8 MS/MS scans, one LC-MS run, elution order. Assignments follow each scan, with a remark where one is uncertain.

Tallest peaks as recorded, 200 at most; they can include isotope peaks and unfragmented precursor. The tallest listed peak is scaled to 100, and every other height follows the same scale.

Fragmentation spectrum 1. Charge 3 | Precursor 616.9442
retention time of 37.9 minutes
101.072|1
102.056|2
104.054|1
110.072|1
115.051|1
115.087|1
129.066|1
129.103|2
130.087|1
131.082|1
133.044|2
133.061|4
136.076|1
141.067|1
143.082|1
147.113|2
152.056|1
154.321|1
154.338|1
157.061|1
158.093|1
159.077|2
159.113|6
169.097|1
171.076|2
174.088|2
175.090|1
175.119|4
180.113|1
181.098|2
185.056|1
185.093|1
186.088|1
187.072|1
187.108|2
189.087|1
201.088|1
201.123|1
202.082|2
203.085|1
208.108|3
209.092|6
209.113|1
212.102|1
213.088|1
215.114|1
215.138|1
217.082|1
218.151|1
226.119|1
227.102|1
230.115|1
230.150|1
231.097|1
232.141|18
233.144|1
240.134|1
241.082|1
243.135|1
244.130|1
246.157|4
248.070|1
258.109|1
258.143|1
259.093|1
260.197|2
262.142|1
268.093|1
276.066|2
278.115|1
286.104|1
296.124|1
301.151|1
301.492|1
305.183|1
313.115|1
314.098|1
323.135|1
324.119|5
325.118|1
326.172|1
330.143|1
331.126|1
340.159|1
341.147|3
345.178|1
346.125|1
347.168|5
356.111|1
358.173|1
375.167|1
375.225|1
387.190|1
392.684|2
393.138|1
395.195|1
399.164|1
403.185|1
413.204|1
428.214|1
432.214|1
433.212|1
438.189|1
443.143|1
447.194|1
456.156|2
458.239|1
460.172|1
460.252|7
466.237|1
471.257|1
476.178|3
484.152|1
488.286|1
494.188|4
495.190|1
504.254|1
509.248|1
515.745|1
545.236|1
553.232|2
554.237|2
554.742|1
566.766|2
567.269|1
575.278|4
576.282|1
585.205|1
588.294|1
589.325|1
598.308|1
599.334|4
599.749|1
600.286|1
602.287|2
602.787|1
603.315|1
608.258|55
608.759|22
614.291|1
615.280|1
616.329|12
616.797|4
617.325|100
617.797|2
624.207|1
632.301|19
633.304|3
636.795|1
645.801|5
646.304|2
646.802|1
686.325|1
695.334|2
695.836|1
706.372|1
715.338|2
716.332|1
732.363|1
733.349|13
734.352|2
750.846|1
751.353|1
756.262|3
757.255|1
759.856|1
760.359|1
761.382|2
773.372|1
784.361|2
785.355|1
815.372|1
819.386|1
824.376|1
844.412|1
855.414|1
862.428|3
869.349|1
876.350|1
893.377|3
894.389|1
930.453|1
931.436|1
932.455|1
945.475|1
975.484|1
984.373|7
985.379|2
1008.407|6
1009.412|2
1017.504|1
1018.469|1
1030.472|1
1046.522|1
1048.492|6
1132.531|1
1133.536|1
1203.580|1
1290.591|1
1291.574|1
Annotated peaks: 147.113 -> y1 +K, 218.151 -> y2 +A, 305.183 -> y3 +S, 844.412 -> y8, 1132.531 -> y11 +NSS, 566.766 -> y11++, 602.287 -> y12++ +A, 1290.591 -> y13 +S, 645.801 -> y13++, 695.334 -> y14++ +V, 759.856 -> y15++ +E, 824.376 -> y16++ +E, 202.082 -> b2 +NS, 331.126 -> b3 +E, 460.172 -> b4 +E, 129.103 -> y1-H2O, 130.087 -> y1-NH3, 201.123 -> y2-NH3, 345.178 -> y7-H2O++, 636.795 -> y13-H2O++, 686.325 -> y14-H2O++, 750.846 -> y15-H2O++, 815.372 -> y16-H2O++, 185.056 -> b2-NH3, 313.115 -> b3-H2O, 314.098 -> b3-NH3, 443.143 -> b4-NH3, 174.088 -> a2, 102.056 -> Imm-E, 110.072 -> Imm-H, 175.090 -> a2 iso1, 203.085 -> b2 iso1, 567.269 -> y11++ iso1, 602.787 -> y12++ iso1, 646.304 -> y13++ iso1, 646.802 -> y13++ iso2, 695.836 -> y14++ iso1, 751.353 -> y15-H2O++ iso1, 760.359 -> y15++ iso1, 1133.536 -> y11 iso1
Rank 1: NSEEVSANSSHN[Deamidated]SSLSAK
Match confidence: 65%
Alternatives: NSEEVSAN[Deamidated]SSHNSSLSAK [15%]
Too few site-determining ions to place the modification firmly.
Neutral mass: 1847.811 Da

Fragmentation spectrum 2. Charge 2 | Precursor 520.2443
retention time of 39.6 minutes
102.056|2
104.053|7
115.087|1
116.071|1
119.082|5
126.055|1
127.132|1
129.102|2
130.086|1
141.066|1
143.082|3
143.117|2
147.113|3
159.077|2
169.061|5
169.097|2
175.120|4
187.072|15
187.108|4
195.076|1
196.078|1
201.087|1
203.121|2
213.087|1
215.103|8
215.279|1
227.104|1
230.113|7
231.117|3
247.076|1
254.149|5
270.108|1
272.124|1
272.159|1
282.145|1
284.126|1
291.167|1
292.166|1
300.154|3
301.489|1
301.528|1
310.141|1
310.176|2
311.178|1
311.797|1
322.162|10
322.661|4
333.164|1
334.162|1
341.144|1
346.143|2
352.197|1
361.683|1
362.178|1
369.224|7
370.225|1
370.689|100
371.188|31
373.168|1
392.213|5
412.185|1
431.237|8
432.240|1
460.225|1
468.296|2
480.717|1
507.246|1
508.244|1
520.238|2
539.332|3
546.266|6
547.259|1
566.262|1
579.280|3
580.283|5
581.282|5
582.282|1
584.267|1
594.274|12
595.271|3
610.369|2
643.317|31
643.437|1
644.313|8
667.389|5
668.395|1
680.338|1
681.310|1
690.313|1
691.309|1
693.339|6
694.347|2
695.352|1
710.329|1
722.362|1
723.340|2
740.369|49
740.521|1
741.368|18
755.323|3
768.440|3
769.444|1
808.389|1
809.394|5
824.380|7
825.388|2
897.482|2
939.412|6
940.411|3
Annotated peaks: 147.113 -> y1 +K, 291.167 -> y3 +GS, 392.213 -> y4 +T, 507.246 -> y5 +D, 594.274 -> y6 +S, 693.339 -> y7 +V, 824.380 -> y8 +M, 939.412 -> y9 +D, 215.103 -> b2 +VD, 346.143 -> b3 +M, 129.102 -> y1-H2O, 130.086 -> y1-NH3, 187.108 -> a2, 104.053 -> Imm-M, 508.244 -> y5 iso1, 694.347 -> y7 iso1, 695.352 -> y7 iso2, 825.388 -> y8 iso1, 940.411 -> y9 iso1
Rank 1: VDMVSDTGSK isolated at M+1
Match confidence: 99%
Formula: C41H71N11O18S; Monoisotopic mass: 1037.4699 Da; Share of listed intensity explained: 15%; Protein match: Filamin B (FLNB, A0A1D5NYG3); Species: Gallus gallus; Neutral mass: 1038.474 Da (M+1 peak)

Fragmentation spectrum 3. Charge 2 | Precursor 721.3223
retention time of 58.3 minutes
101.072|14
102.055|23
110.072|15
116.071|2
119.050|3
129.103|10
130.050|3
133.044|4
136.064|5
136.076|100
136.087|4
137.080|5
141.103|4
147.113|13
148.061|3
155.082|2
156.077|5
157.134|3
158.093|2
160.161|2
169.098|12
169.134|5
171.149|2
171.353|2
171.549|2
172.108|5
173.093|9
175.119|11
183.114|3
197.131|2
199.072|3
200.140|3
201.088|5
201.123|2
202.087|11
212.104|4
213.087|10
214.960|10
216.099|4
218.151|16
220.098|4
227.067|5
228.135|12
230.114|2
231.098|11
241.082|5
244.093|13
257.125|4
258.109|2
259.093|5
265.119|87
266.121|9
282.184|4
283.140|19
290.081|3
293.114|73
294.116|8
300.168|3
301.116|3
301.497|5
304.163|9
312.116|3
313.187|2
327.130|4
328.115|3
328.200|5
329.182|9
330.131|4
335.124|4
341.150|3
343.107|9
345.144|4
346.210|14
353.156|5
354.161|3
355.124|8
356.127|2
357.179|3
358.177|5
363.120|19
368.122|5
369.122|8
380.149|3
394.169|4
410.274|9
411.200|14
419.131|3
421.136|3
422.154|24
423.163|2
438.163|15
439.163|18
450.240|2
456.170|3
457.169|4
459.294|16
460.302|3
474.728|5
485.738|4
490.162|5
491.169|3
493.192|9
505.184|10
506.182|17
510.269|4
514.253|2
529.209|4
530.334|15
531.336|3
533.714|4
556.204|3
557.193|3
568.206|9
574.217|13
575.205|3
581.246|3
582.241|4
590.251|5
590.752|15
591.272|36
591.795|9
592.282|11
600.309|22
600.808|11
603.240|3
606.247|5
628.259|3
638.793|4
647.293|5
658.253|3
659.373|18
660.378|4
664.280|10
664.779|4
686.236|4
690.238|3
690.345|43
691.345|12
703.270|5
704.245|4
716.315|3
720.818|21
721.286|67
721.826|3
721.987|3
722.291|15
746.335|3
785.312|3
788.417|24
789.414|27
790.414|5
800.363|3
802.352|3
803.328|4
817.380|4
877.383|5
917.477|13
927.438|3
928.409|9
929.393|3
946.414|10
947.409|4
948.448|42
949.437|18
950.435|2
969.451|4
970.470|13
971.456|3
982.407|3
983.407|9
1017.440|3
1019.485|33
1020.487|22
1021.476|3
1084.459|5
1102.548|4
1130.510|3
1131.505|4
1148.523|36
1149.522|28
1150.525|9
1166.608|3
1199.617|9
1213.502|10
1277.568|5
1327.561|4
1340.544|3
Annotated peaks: 147.113 -> y1 +K, 218.151 -> y2 +A, 346.210 -> y3 +Q, 459.294 -> y4 +L, 530.334 -> y5 +A, 659.373 -> y6 +E, 788.417 -> y7 +E, 948.448 -> y8 +C[Carbamidomethyl], 474.728 -> y8++, 1019.485 -> y9 +A, 1148.523 -> y10 +E, 1277.568 -> y11 +E, 293.114 -> b2 +YE, 422.154 -> b3 +E, 493.192 -> b4 +A, 129.103 -> y1-H2O, 200.140 -> y2-H2O, 201.123 -> y2-NH3, 328.200 -> y3-H2O, 329.182 -> y3-NH3, 1130.510 -> y10-H2O, 1131.505 -> y10-NH3, 265.119 -> a2, 720.818 -> precursor++, 173.093 -> int(EA-CO), 201.088 -> int(EA), 231.098 -> int(EE-CO), 241.082 -> int(EE-H2O), 259.093 -> int(EE), 290.081 -> int(C[Carbamidomethyl]E), 313.187 -> int(ALQ), 330.131 -> int(EEA), 490.162 -> int(EEAC[Carbamidomethyl]), 101.072 -> Imm-Q, 102.055 -> Imm-E, 133.044 -> Imm-C(cam), 136.076 -> Imm-Y, 137.080 -> Imm-Y iso1, 266.121 -> a2 iso1, 294.116 -> b2 iso1, 491.169 -> int(EEAC[Carbamidomethyl]) iso1, 531.336 -> y5 iso1, 660.378 -> y6 iso1, 789.414 -> y7 iso1, 790.414 -> y7 iso2, 1020.487 -> y9 iso1, 1149.522 -> y10 iso1, 1150.525 -> y10 iso2
Rank 1: YEEAC[Carbamidomethyl]EEALQAK isolated at M+1
Match confidence: 99%
Formula: C60H93N15O24S; Monoisotopic mass: 1439.6239 Da; Share of listed intensity explained: 46%; Protein match: Uveal autoantigen with coiled-coil domains and ankyrin repeats (UACA, A0A8V0Z5Q3); Species: Gallus gallus; Neutral mass: 1440.630 Da (M+1 peak)

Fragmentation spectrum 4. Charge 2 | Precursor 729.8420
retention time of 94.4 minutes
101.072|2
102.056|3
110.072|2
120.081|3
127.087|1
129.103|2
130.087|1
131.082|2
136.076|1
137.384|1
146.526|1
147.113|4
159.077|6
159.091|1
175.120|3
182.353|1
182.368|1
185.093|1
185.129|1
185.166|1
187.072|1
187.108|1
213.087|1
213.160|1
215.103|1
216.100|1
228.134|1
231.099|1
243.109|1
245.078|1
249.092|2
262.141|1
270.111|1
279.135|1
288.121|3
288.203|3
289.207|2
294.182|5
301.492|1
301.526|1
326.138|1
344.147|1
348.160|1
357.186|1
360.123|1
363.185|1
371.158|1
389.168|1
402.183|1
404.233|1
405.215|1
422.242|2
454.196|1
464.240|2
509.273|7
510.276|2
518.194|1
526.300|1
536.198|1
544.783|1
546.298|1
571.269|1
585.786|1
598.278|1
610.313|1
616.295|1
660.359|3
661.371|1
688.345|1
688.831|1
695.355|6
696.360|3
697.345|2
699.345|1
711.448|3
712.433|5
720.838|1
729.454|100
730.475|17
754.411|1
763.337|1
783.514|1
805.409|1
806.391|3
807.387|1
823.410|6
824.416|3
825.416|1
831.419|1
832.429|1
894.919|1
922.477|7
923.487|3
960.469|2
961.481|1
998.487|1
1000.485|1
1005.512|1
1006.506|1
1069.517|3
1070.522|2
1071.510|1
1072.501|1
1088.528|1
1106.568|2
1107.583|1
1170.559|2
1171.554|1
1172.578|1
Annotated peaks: 147.113 -> y1 +K, 294.182 -> y2 +F, 422.242 -> y3 +Q, 509.273 -> y4 +S, 695.355 -> y5 +W, 823.410 -> y6 +Q, 922.477 -> y7 +V, 1069.517 -> y8 +M[Oxidation], 1170.559 -> y9 +T, 585.786 -> y9++, 159.077 -> b2 +TG, 288.121 -> b3 +E, 389.168 -> b4 +T, 536.198 -> b5 +M[Oxidation], 763.337 -> b7 +VQ, 129.103 -> y1-H2O, 130.087 -> y1-NH3, 404.233 -> y3-H2O, 405.215 -> y3-NH3, 805.409 -> y6-H2O, 806.391 -> y6-NH3, 1005.512 -> y8-CH4SO, 1106.568 -> y9-CH4SO, 270.111 -> b3-H2O, 371.158 -> b4-H2O, 518.194 -> b5-H2O, 131.082 -> a2, 697.345 -> precursor-CH4SO++, 720.838 -> precursor-NH3++, 187.072 -> int(GE), 213.087 -> int(ET-H2O), 216.100 -> int(SQ), 228.134 -> int(VQ), 231.099 -> int(ET), 249.092 -> int(TM[Oxidation]), 348.160 -> int(TM[Oxidation]V), 101.072 -> Imm-Q, 102.056 -> Imm-E, 120.081 -> Imm-F, 159.091 -> Imm-W, 510.276 -> y4 iso1, 696.360 -> y5 iso1, 824.416 -> y6 iso1, 825.416 -> y6 iso2, 923.487 -> y7 iso1, 1006.506 -> y8-CH4SO iso1, 1070.522 -> y8 iso1, 1171.554 -> y9 iso1
Rank 1: TGETM[Oxidation]VQWSQFK isolated at M+1
Match confidence: 99%
Formula: C64H96N16O21S; Monoisotopic mass: 1456.6657 Da; Share of listed intensity explained: 37%; Protein match: Serine/threonine-protein phosphatase 4 regulatory subunit 2 (PPP4R2, Q5ZMU6); Species: Gallus gallus; Neutral mass: 1457.669 Da (M+1 peak)

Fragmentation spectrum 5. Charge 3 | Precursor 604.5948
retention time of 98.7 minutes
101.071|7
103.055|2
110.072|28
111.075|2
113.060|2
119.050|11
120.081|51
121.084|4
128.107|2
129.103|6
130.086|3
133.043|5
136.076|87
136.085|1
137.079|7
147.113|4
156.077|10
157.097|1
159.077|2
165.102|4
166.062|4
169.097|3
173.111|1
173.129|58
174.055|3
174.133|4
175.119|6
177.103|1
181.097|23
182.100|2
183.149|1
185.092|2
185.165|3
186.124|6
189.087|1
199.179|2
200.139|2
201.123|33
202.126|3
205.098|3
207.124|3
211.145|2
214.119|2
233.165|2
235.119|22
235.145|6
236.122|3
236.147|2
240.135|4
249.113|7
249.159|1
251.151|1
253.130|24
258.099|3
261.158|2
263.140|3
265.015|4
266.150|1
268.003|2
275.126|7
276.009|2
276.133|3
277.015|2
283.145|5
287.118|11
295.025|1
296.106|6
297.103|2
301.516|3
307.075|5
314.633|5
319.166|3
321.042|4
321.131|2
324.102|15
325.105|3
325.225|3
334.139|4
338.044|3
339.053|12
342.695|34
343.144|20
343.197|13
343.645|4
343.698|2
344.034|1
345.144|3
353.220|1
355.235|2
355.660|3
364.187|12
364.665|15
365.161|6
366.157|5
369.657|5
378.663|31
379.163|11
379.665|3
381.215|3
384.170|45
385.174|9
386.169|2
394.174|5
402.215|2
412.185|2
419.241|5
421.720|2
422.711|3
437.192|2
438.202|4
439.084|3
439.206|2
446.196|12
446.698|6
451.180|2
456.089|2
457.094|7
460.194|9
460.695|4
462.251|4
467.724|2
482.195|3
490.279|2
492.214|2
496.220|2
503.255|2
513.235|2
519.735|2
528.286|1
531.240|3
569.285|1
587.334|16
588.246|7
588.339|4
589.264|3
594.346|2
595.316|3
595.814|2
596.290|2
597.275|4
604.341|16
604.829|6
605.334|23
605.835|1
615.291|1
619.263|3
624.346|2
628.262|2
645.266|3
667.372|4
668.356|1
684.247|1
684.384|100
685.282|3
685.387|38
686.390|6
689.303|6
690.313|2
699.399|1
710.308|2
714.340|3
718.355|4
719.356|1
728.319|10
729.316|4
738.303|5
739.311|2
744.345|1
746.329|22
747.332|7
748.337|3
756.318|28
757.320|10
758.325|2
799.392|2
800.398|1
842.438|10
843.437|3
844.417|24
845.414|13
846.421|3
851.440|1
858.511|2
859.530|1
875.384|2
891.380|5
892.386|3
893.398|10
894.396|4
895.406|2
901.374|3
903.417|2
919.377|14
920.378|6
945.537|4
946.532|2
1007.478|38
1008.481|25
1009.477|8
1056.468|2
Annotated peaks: 287.118 -> y2 +HM, 384.170 -> y3 +P, 531.240 -> y4 +F, 689.303 -> y6 +TG, 746.329 -> y7 +G, 893.398 -> y8 +F, 1056.468 -> y9 +Y, 275.126 -> b2 +HH, 412.185 -> b3 +H, 513.235 -> b4 +T, 628.262 -> b5 +D, 314.633 -> b5++, 685.282 -> b6 +G, 343.144 -> b6++, 756.318 -> b7 +A, 378.663 -> b7++, 919.377 -> b8 +Y, 460.194 -> b8++, 366.157 -> y3-H2O, 728.319 -> y7-H2O, 364.665 -> y7-H2O++, 875.384 -> y8-H2O, 438.202 -> y8-H2O++, 394.174 -> b3-H2O, 334.139 -> b6-H2O++, 738.303 -> b7-H2O, 369.657 -> b7-H2O++, 901.374 -> b8-H2O, 439.206 -> int(GFPH), 110.072 -> Imm-H, 120.081 -> Imm-F, 136.076 -> Imm-Y, 111.075 -> Imm-H iso1, 121.084 -> Imm-F iso1, 137.079 -> Imm-Y iso1, 343.645 -> b6++ iso1, 379.163 -> b7++ iso1, 379.665 -> b7++ iso2, 385.174 -> y3 iso1, 460.695 -> b8++ iso1, 729.316 -> y7-H2O iso1, 739.311 -> b7-H2O iso1, 747.332 -> y7 iso1, 748.337 -> y7 iso2, 757.320 -> b7 iso1, 758.325 -> b7 iso2, 894.396 -> y8 iso1, 895.406 -> y8 iso2, 920.378 -> b8 iso1
Rank 1: HHHTDGAYFGTGFPHM
Match confidence: 99%
Formula: C82H106N24O22S; Monoisotopic mass: 1810.7634 Da; Share of listed intensity explained: 36%; Neutral mass: 1810.763 Da

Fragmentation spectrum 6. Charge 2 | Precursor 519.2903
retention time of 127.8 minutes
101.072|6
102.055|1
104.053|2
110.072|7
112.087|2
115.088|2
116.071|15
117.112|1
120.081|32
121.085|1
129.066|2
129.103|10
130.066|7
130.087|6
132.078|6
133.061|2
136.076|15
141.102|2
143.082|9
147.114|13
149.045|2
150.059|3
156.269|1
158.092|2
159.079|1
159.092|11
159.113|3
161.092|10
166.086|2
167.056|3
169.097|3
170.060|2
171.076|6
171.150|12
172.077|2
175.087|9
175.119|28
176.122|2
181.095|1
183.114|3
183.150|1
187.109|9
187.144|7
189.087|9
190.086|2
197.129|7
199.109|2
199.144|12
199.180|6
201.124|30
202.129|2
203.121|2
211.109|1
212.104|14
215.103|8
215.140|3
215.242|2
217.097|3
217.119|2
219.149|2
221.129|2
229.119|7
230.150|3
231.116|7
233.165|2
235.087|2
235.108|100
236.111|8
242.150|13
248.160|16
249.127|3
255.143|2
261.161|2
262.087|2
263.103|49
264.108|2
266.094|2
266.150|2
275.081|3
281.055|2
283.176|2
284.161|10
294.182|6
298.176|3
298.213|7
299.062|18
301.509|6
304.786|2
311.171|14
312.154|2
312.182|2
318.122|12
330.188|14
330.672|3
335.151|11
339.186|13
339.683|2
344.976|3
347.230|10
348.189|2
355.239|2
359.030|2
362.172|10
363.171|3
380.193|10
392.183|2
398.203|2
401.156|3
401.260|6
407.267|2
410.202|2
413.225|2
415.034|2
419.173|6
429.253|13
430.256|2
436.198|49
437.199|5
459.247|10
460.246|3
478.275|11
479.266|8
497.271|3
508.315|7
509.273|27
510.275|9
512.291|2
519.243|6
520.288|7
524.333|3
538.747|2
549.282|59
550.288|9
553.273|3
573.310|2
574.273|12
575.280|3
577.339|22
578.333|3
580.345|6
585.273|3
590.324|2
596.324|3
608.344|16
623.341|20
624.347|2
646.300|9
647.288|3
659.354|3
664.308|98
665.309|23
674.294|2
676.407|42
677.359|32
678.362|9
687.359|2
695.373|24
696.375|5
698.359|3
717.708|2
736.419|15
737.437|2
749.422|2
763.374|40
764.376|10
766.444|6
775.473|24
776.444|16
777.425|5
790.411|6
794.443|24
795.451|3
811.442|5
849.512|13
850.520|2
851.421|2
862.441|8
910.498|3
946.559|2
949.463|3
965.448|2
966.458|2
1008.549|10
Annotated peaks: 147.114 -> y1 +K, 248.160 -> y2 +T, 347.230 -> y3 +V, 478.275 -> y4 +M, 577.339 -> y5 +V, 676.407 -> y6 +V, 775.473 -> y7 +V, 263.103 -> b2 +N[Deamidated]F, 362.172 -> b3 +V, 790.411 -> b7, 129.103 -> y1-H2O, 130.087 -> y1-NH3, 230.150 -> y2-H2O, 235.108 -> a2, 298.213 -> int(VVV), 330.188 -> int(VVM), 429.253 -> int(VVVM), 104.053 -> Imm-M, 120.081 -> Imm-F, 121.085 -> Imm-F iso1, 236.111 -> a2 iso1, 264.108 -> b2 iso1, 430.256 -> int(VVVM) iso1
Rank 1: N[Deamidated]FVVVMVTK
Match confidence: 98%
Formula: C48H80N10O13S; Monoisotopic mass: 1036.5627 Da; Share of listed intensity explained: 25%; Neutral mass: 1036.566 Da

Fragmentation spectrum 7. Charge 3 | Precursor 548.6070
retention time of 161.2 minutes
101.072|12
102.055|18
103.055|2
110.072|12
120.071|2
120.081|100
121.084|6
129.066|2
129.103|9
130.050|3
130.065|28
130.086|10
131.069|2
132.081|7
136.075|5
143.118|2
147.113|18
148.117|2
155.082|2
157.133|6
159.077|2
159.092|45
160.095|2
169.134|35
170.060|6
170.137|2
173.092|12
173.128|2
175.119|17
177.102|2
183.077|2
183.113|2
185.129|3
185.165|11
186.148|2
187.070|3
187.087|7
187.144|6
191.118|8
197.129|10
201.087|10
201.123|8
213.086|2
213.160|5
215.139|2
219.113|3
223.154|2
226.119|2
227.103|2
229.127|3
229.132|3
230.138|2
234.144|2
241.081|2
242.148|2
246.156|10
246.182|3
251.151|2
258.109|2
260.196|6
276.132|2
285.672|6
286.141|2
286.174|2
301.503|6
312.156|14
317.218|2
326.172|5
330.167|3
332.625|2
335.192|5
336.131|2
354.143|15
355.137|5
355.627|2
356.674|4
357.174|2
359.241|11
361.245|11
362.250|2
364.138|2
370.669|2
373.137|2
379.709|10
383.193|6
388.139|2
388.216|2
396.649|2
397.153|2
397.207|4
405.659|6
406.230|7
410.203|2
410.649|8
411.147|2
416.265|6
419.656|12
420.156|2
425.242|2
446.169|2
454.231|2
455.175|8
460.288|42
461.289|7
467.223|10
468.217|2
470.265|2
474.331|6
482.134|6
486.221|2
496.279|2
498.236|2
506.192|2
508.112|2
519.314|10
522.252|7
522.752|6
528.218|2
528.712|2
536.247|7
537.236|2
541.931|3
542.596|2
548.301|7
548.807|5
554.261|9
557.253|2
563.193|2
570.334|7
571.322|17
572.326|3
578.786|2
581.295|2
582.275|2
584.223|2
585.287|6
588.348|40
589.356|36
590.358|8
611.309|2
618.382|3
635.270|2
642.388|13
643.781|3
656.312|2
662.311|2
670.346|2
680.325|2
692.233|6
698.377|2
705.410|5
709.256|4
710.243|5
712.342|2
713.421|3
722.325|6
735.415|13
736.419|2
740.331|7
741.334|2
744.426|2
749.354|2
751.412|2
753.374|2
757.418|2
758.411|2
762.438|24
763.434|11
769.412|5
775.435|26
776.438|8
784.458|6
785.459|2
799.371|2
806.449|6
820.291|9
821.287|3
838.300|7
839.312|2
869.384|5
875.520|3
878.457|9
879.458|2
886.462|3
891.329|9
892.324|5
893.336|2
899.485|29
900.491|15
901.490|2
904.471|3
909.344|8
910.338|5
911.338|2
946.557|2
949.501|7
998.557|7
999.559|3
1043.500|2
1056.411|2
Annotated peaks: 147.113 -> y1 +K, 260.196 -> y2 +I, 361.245 -> y3 +T, 474.331 -> y4 +L, 775.435 -> y6 +WN[Deamidated], 388.216 -> y6++, 904.471 -> y7 +E, 354.143 -> b3 +TDH, 467.223 -> b4 +L, 554.261 -> b5 +S, 740.331 -> b6 +W, 370.669 -> b6++, 869.384 -> b7 +E, 749.354 -> b12++, 129.103 -> y1-H2O, 130.086 -> y1-NH3, 757.418 -> y6-H2O, 758.411 -> y6-NH3, 379.709 -> y6-NH3++, 886.462 -> y7-H2O, 336.131 -> b3-H2O, 536.247 -> b5-H2O, 722.325 -> b6-H2O, 712.342 -> a6, 542.596 -> precursor-H2O+++, 312.156 -> int(N[Deamidated]LT-H2O), 330.167 -> int(N[Deamidated]LT), 102.055 -> Imm-E, 110.072 -> Imm-H, 159.092 -> Imm-W, 148.117 -> y1 iso1, 160.095 -> Imm-W iso1, 362.250 -> y3 iso1, 741.334 -> b6 iso1, 776.438 -> y6 iso1
Rank 1: TDHLSWEWN[Deamidated]LTIK
Match confidence: 98%
Formula: C76H110N18O23; Monoisotopic mass: 1642.7991 Da; Share of listed intensity explained: 22%; Neutral mass: 1642.799 Da

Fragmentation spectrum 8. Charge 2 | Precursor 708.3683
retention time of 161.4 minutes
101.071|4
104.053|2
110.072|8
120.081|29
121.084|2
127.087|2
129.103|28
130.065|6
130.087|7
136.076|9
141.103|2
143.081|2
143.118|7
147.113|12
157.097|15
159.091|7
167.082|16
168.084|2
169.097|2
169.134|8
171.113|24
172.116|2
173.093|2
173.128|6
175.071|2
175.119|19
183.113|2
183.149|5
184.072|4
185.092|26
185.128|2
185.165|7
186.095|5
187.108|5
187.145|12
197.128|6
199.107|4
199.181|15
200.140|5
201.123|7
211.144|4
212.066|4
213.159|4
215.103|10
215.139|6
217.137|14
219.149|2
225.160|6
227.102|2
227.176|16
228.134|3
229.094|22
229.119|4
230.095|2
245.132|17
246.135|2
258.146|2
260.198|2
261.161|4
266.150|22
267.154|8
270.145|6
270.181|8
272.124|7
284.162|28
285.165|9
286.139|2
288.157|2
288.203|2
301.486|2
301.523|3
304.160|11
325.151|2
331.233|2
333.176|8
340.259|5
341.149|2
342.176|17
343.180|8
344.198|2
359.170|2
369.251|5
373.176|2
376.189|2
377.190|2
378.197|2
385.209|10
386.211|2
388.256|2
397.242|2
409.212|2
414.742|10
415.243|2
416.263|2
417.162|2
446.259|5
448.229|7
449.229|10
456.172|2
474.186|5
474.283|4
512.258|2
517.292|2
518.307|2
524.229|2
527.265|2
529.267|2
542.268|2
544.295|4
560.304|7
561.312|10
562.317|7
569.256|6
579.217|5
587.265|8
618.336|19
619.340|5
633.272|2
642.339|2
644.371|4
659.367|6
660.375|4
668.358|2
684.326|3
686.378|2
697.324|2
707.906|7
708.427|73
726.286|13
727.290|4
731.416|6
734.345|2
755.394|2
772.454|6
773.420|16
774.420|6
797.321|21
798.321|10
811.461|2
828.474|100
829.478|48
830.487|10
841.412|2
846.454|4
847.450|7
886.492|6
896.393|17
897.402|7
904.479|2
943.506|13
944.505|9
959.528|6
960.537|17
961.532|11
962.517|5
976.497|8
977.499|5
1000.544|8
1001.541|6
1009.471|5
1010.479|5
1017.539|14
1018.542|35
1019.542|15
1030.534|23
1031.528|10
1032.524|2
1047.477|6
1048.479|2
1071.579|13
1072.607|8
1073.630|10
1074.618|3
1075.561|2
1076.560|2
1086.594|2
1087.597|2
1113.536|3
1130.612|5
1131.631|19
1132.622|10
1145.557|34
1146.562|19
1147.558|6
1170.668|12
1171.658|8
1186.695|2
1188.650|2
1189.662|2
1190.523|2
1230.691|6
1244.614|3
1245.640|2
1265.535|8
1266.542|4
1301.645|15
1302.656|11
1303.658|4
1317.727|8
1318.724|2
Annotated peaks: 175.119 -> y1 +R, 288.203 -> y2 +L, 474.283 -> y3 +W, 561.312 -> y4 +S, 618.336 -> y5 +G, 731.416 -> y6 +I, 828.474 -> y7 +P, 414.742 -> y7++, 943.506 -> y8 +D, 1030.534 -> y9 +S, 1145.557 -> y10 +D, 1244.614 -> y11 +V, 1301.645 -> y12 +G, 171.113 -> b2 +IG, 270.181 -> b3 +V, 385.209 -> b4 +D, 587.265 -> b6 +SD, 684.326 -> b7 +P, 544.295 -> y4-NH3, 569.256 -> b6-H2O, 143.118 -> a2, 258.146 -> int(IGS), 272.124 -> int(GVD), 417.162 -> int(VDSD), 159.091 -> Imm-W, 172.116 -> b2 iso1, 386.211 -> b4 iso1, 415.243 -> y7++ iso1, 562.317 -> y4 iso1, 619.340 -> y5 iso1, 829.478 -> y7 iso1, 830.487 -> y7 iso2, 944.505 -> y8 iso1, 1031.528 -> y9 iso1, 1032.524 -> y9 iso2, 1146.562 -> y10 iso1, 1147.558 -> y10 iso2, 1302.656 -> y12 iso1, 1303.658 -> y12 iso2
Rank 1: IGVDSDPIGSWLR isolated at M+1
Match confidence: 99%
Formula: C63H99N17O20; Monoisotopic mass: 1413.7252 Da; Share of listed intensity explained: 30%; Neutral mass: 1414.722 Da (M+1 peak)

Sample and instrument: Experimental condition: organism: Gallus gallus; fraction: high-pH fraction 7. Peptides were generated by digestion with trypsin. Fragment spectra were generated by HCD and measured on Q Exactive.